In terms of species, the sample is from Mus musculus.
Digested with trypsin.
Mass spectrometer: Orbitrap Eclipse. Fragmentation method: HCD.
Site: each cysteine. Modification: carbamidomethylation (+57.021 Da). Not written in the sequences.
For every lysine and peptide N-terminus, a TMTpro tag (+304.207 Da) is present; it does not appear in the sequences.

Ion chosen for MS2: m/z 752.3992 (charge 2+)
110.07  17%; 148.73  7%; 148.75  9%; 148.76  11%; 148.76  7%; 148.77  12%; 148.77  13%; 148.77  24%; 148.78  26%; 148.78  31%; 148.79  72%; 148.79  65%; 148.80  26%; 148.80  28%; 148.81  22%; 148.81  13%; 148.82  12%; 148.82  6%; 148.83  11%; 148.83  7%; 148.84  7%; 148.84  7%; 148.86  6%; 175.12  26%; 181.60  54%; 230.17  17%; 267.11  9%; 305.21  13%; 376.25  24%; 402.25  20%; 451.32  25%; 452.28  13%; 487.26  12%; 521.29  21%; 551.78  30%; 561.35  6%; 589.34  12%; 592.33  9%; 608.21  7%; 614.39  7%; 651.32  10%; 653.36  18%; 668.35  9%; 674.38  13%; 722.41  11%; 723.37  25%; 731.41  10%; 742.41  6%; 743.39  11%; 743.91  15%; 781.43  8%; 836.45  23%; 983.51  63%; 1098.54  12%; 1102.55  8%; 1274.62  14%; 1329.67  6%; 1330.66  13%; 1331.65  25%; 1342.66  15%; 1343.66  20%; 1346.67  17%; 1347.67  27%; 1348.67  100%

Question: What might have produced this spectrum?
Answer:
1. ESAMLGAHLDR (confidence 0.98)

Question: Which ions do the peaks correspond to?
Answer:
  175.12 y1
  668.35 y6
  781.43 y7
  983.51 y9
  521.29 b2
  592.33 b3
  723.37 b4
  836.45 b5
  1329.67 b10
  651.32 y6-NH3
  743.39 prec-H2O^2+
  110.07 imm. H
  305.21 tag ion